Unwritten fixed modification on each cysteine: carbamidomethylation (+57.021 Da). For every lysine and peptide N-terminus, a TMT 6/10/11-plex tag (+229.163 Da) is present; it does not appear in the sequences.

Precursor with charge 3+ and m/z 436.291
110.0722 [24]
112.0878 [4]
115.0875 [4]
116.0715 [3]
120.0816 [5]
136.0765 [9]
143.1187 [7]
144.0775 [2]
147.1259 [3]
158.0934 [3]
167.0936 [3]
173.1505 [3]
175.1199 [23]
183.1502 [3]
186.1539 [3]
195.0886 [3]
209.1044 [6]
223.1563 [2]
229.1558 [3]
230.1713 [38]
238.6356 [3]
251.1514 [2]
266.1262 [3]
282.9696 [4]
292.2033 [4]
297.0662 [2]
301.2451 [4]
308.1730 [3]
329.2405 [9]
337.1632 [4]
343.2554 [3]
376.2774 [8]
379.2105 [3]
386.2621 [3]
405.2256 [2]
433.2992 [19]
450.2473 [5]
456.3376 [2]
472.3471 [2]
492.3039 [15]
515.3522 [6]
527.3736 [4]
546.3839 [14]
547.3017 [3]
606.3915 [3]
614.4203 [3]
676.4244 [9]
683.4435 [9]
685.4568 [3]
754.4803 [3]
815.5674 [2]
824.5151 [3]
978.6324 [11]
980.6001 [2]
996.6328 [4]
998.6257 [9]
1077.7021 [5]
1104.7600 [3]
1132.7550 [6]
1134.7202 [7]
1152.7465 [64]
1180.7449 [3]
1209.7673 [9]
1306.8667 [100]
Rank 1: VYLAVKR (95%)
Chemical formula: C56[13C]8H109N13[15N]2O13
Calculated mass: 1305.8538 Da
Matched intensity: 46%
Bonds covered: 4 of 6
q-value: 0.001
Source protein: DNA-directed RNA polymerase subunit beta (rpoB, Q0K606)
Taxon: Cupriavidus necator
Measured neutral mass: 1305.851 Da
Order not fixed by the main ion series: L3-A4, V5-K6
Identified fragments: precursor+ = 1306.8667 | intact tag = 230.1713 | y_1+ = 175.1199 | b_2+ = 492.3039 | y_6+ = 978.6324 | b_4+ = 676.4244 | b_1+ = 329.2405 | Imm-Y = 136.0765 | b_6+ = 1132.7550 | y_2-NH3+ = 515.3522 | Imm-R-NH3 = 112.0878 | a_1+ = 301.2451 | y_4-NH3+ = 685.4568 | y_3-NH3+ = 614.4203 | y_1-NH3+ = 158.0934 | a_6+ = 1104.7600 | y_5+ = 815.5674

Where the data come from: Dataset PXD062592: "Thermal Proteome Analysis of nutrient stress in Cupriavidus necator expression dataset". The biological material was derived from Cupriavidus necator H16. Recorded for this sample: strain: H16; material: cells. Protease: trypsin. Instrument for these spectra: Q Exactive. Multiply charged fragments may be listed at their singly charged m/z, since the data were charge-deconvoluted.